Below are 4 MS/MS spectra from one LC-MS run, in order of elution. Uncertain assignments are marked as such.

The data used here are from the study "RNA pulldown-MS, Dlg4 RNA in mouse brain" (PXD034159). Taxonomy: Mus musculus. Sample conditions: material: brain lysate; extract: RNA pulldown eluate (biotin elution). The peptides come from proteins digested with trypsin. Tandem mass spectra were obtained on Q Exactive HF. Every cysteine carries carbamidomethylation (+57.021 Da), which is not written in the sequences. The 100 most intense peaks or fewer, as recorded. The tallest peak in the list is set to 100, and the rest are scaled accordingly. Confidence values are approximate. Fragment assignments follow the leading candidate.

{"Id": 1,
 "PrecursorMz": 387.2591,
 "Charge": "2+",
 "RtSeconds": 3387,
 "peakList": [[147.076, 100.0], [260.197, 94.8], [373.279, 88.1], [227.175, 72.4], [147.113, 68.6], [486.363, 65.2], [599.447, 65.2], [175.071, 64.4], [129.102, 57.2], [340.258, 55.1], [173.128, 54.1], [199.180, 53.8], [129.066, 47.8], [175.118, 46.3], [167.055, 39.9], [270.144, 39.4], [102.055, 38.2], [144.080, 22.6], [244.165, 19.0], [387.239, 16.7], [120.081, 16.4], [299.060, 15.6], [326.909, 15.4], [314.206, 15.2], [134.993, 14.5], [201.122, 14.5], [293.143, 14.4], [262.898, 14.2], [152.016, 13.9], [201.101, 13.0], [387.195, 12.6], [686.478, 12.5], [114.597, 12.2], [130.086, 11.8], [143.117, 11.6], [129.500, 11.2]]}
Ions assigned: 147.076 is a2, 260.197 is y2, 373.279 is y3, 227.175 is int. LI, 147.113 is y1, 486.363 is y4, 599.447 is y5, 175.071 is b2, 129.102 is y1-H2O, 340.258 is int. LII, 173.128 is int. SL-CO, 199.180 is int. LI-CO, 270.144 is b3-H2O, 314.206 is int. SLI, 201.122 is int. SL, 686.478 is y6, 130.086 is y1-NH3
Possible peptides: {"SSLIILK": "95%"}

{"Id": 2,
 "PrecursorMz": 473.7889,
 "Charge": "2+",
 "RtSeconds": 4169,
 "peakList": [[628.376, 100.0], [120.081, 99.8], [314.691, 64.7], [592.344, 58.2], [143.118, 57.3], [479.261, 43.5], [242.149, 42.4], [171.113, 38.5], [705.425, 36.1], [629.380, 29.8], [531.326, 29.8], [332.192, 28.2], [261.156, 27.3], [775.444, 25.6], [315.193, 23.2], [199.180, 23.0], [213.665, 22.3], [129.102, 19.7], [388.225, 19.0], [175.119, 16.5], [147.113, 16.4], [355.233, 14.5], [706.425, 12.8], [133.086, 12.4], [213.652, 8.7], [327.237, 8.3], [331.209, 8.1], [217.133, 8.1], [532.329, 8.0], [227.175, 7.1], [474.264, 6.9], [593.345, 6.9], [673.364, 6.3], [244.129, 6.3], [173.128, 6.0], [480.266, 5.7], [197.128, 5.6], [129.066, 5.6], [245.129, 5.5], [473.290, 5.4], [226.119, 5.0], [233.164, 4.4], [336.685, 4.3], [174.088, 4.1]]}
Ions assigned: 120.081 is F immonium, 592.344 is y5, 143.118 is int. GL-CO, 479.261 is y4, 242.149 is b3, 171.113 is int. GL, 705.425 is y6, 332.192 is y3, 261.156 is y2, 199.180 is int. LL-CO, 129.102 is y1-H2O, 147.113 is y1, 355.233 is b4, 706.425 is y6 isotope, 327.237 is a4, 227.175 is int. LL, 593.345 is y5 isotope, 244.129 is y2-NH3, 480.266 is y4 isotope, 129.066 is b2
Possible peptides: {"AGLLIFANK": "90%"}

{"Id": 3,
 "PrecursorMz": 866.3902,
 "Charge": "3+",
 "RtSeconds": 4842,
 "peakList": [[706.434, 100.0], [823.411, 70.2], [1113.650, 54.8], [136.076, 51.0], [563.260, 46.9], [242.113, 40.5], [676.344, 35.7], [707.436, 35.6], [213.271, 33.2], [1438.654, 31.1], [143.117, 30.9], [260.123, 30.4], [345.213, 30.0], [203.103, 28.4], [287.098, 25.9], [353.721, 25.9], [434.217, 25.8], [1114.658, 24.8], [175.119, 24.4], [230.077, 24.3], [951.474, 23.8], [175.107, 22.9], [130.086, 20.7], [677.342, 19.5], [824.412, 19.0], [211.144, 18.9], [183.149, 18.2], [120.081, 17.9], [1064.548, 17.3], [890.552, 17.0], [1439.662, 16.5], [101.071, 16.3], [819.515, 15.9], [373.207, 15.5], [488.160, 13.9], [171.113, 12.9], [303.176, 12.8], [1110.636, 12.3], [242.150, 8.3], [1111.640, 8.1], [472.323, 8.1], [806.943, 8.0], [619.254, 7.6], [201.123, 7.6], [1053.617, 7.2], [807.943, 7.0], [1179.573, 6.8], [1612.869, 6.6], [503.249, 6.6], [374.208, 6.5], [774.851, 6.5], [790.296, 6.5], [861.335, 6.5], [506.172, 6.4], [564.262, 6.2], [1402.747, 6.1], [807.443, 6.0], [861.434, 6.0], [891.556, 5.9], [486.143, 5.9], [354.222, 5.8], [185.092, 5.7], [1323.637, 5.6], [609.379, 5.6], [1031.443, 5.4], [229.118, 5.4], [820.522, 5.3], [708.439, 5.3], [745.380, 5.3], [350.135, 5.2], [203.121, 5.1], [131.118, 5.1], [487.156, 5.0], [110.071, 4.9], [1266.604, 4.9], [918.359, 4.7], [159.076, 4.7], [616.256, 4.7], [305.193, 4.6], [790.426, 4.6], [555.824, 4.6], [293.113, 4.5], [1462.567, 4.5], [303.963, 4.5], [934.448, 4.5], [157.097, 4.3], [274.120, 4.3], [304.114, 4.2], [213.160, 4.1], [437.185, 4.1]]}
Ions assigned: no assignments
Possible peptides: no reliable match

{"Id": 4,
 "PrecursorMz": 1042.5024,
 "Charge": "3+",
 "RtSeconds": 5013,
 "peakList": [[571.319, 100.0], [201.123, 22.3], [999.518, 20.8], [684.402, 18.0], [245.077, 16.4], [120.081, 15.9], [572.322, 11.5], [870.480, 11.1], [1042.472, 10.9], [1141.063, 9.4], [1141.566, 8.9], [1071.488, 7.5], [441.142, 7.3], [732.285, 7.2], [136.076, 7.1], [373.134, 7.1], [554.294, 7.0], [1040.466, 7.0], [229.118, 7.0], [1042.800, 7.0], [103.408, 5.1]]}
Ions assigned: no assignments
Possible peptides: unassigned